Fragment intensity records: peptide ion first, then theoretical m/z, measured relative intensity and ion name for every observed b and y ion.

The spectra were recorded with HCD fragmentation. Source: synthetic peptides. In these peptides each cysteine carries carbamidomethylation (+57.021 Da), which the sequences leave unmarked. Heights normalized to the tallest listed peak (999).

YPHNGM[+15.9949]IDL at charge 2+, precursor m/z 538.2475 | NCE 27
132.102  565 (y1)
247.129  820 (y2)
358.645  500 (b6^2+)
398.182  124 (b3)
415.187  149 (b7^2+)
472.700  999 (b8^2+)
569.247  185 (b5)
716.282  999 (b6)
829.366  655 (b7)
944.393  663 (b8)

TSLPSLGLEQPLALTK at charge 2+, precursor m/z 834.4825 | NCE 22
147.113  48 (y1)
189.087  16 (b2)
248.160  68 (y2)
302.171  44 (b3)
361.245  75 (y3)
399.224  18 (b4)
432.282  27 (y4)
599.340  88 (b6)
642.419  89 (y6)
656.361  31 (b7)
683.901  999 (y13^2+)
740.443  137 (y14^2+)
769.445  43 (b8)
899.520  121 (y8)
1069.625  186 (y10)
1366.794  112 (y13)

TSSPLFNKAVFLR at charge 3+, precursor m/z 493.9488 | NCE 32
175.119  144 (y1)
189.087  246 (b2)
276.119  6 (b3)
288.203  54 (y2)
367.240  38 (y6^2+)
424.261  70 (y7^2+)
435.271  334 (y3)
497.795  337 (y8^2+)
534.340  392 (y4)
554.337  273 (y9^2+)
602.864  999 (y10^2+)
605.377  599 (y5)
646.380  666 (y11^2+)
653.364  15 (b12^2+)
689.896  218 (y12^2+)
733.472  209 (y6)
847.515  439 (y7)
994.583  501 (y8)
1107.667  134 (y9)
1204.720  38 (y10)

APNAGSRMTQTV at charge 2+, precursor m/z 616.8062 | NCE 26
118.086  36 (y1)
169.097  192 (b2)
219.134  306 (y2)
283.140  190 (b3)
347.193  41 (y3)
354.177  231 (b4)
507.743  289 (b10^2+)
558.267  437 (b11^2+)
581.288  999 (y11^2+)
785.372  112 (b8)
822.414  97 (y7)
879.435  519 (y8)
886.420  164 (b9)
950.472  313 (y9)
1014.479  410 (b10)
1064.515  487 (y10)
1115.526  52 (b11)

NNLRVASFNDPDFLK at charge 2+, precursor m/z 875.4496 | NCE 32
147.113  133 (y1)
229.093  41 (b2)
260.197  144 (y2)
342.177  20 (b3)
407.265  169 (y3)
498.278  52 (b4)
522.292  26 (y4)
566.281  40 (b10^2+)
597.347  26 (b5)
619.345  720 (y5)
668.384  89 (b6)
672.321  45 (b12^2+)
734.372  14 (y6)
745.855  26 (b13^2+)
755.416  47 (b7)
802.397  6 (b14^2+)
818.428  7 (y14^2+)
848.415  7 (y7)
902.484  60 (b8)
995.483  14 (y8)
1016.527  77 (b9)
1082.515  18 (y9)
1131.554  999 (b10)
1153.552  23 (y10)
1252.621  23 (y11)
1343.634  215 (b12)
1490.702  51 (b13)
1603.786  21 (b14)

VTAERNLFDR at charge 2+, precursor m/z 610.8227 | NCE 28
175.119  960 (y1)
201.123  127 (b2)
290.146  52 (y2)
410.725  347 (y6^2+)
437.214  57 (y3)
475.246  13 (y7^2+)
510.765  66 (y8^2+)
523.767  15 (b9^2+)
550.298  55 (y4)
557.304  56 (b5)
561.289  59 (y9^2+)
664.341  135 (y5)
671.347  54 (b6)
784.431  78 (b7)
931.500  108 (b8)
1046.526  999 (b9)

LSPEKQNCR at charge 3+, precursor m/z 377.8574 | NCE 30
201.123  293 (b2)
335.150  205 (y2)
353.177  187 (y5^2+)
417.698  236 (y6^2+)
449.193  179 (y3)
466.224  999 (y7^2+)
509.740  270 (y8^2+)
577.251  779 (y4)
705.346  930 (y5)
834.389  291 (y6)

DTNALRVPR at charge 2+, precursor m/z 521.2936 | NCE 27
175.119  43 (y1)
217.082  36 (b2)
272.172  51 (y2)
320.716  5 (y5^2+)
331.125  33 (b3)
356.235  15 (y6^2+)
371.240  46 (y3)
402.162  51 (b4)
413.256  26 (y7^2+)
463.780  999 (y8^2+)
515.246  16 (b5)
527.341  8 (y4)
671.347  37 (b6)
770.416  56 (b7)
867.468  26 (b8)

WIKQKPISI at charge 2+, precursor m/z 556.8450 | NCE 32
132.102  148 (y1)
219.134  430 (y2)
300.171  177 (b2)
407.263  283 (y7^2+)
428.266  38 (b3)
429.271  341 (y4)
447.782  84 (b7^2+)
463.805  92 (y8^2+)
491.298  56 (b8^2+)
556.324  220 (b4)
684.419  63 (b5)
685.424  249 (y6)
813.519  999 (y7)
894.556  125 (b7)
926.603  185 (y8)

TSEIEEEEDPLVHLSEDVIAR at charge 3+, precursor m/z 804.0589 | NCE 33
175.119  480 (y1)
189.087  219 (b2)
246.156  172 (y2)
318.130  607 (b3)
431.214  96 (b4)
458.309  160 (y4)
520.280  271 (y9^2+)
569.814  170 (y10^2+)
674.883  999 (y12^2+)
702.378  154 (y6)
732.396  256 (y13^2+)
789.410  537 (y7)
796.918  128 (y14^2+)
861.439  276 (y15^2+)
902.494  451 (y8)
925.960  462 (y16^2+)
990.481  638 (y17^2+)
1039.553  970 (y9)
1047.023  279 (y18^2+)
1118.529  142 (b20^2+)
1138.621  202 (y10)
1348.758  212 (y12)

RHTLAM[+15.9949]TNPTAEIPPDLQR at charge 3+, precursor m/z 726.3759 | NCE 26
175.119  7 (y1)
363.201  271 (y6^2+)
416.262  26 (y3)
419.743  10 (y7^2+)
471.235  106 (b8^2+)
508.299  18 (b4)
519.761  24 (b9^2+)
531.289  9 (y4)
570.285  89 (b10^2+)
605.803  112 (b11^2+)
618.833  55 (y11^2+)
628.341  44 (y5)
670.325  979 (b12^2+)
725.394  999 (y6)
726.867  870 (b13^2+)
775.393  10 (b14^2+)
827.419  24 (b7)
838.478  67 (y7)
941.462  189 (b8)
967.521  80 (y8)
1038.558  74 (y9)
1139.563  19 (b10)
1139.605  19 (y10)
1210.600  18 (b11)
1236.658  45 (y11)
1339.642  58 (b12)
1452.726  39 (b13)

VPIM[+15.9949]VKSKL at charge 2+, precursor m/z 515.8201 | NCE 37
132.102  200 (y1)
197.128  426 (b2)
260.197  212 (y2)
347.229  164 (y3)
361.217  108 (y6^2+)
417.760  112 (y7^2+)
457.248  106 (b4)
466.286  999 (y8^2+)
475.324  249 (y4)
574.392  258 (y5)
721.428  781 (y6)
834.512  402 (y7)